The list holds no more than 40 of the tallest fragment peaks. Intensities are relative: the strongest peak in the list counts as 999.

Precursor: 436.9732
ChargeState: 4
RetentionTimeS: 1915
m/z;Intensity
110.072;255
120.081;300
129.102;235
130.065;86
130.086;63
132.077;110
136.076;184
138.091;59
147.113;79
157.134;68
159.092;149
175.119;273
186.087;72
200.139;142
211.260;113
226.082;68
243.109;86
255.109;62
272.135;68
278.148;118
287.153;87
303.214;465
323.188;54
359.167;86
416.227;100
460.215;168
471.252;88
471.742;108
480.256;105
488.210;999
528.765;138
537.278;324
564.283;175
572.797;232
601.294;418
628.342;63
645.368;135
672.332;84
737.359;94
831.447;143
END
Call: DRSEIANQWNLDKR - very strong, 99%
Mods: none
Formula: C73H117N25O25
Intensity explained: 69%
Backbone bonds with an ion: 10 of 13
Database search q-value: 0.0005
From protein: Glycerol kinase (glpK, P18157)
Position in protein: 455-468
Species: Bacillus subtilis
Assigned peaks: imm. W = 159.092 | y1 = 175.119 | internal AN = 186.087 | internal NQ = 243.109 | b2-NH3 = 255.109 | b2 = 272.135 | y2 = 303.214 | y5^2 = 323.188 | b3 = 359.167 | y6^2 = 416.227 | a4 = 460.215 | y7-H2O^2 = 471.252 | y7-NH3^2 = 471.742 | y7^2 = 480.256 | b4 = 488.210 | y8-NH3^2 = 528.765 | y8^2 = 537.278 | y9-NH3^2 = 564.283 | y9^2 = 572.797 | b5 = 601.294 | y5-NH3 = 628.342 | y5 = 645.368 | b6 = 672.332 | y6 = 831.447

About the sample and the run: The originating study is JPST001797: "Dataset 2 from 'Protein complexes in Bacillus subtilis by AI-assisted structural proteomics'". This sample is of Bacillus subtilis subsp. subtilis str. 168 origin. Conditions of this sample: strain: 168; material: cell debris (insoluble fraction); treatment: in-cell crosslinking with DSSO; fraction: SCX 14. Cleavage enzyme: trypsin. The instrument in this experiment was Q Exactive HF.